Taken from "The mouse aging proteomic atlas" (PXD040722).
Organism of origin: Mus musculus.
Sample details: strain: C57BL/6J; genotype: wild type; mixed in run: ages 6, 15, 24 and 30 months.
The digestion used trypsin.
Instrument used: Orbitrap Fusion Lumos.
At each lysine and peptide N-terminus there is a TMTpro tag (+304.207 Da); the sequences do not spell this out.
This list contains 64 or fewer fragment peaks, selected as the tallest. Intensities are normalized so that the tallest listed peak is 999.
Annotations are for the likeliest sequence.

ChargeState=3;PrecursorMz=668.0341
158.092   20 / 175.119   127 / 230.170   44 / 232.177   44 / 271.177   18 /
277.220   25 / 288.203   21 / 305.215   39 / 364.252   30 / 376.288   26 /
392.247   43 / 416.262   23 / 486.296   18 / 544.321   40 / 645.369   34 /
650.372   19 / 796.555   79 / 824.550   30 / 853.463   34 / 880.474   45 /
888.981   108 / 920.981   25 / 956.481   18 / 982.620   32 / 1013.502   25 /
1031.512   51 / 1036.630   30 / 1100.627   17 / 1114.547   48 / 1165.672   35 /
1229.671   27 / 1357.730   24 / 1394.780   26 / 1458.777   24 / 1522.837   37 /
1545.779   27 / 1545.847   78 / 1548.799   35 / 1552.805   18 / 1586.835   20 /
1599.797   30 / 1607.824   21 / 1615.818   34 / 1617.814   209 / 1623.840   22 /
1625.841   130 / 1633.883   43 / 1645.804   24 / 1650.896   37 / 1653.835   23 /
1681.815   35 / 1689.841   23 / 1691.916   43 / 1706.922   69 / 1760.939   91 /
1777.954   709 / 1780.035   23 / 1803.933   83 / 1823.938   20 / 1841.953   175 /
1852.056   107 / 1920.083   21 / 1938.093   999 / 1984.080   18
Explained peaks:
158.092: y1-NH3
175.119: y1
271.177: y2-NH3
288.203: y2
305.215: tag ion
364.252: a1
392.247: b1
416.262: y3
486.296: b3²⁺
544.321: y4
645.369: y5
796.555: a2
824.550: b2
1013.502: y8-H2O
1031.512: y8
1036.630: b4-CH4SO
1100.627: b4
1114.547: y9-CH4SO
1165.672: b5-CH4SO
1229.671: b5
1357.730: b6
1394.780: b7-CH4SO
1458.777: b7
1522.837: b8-CH4SO
1586.835: b8
1650.896: b9-CH4SO
Assignment: SKM(+15.99)EEQTQQIR (very strong, 99%)
Modified residues: oxidation on M3
Calculated monoisotopic mass: 2001.0810 Da
Precursor error: -0.3 ppm
Source protein: Apolipoprotein E (Apoe, P08226)
Location: 251-261
Species: Mus musculus
Order not shown by the fragments: none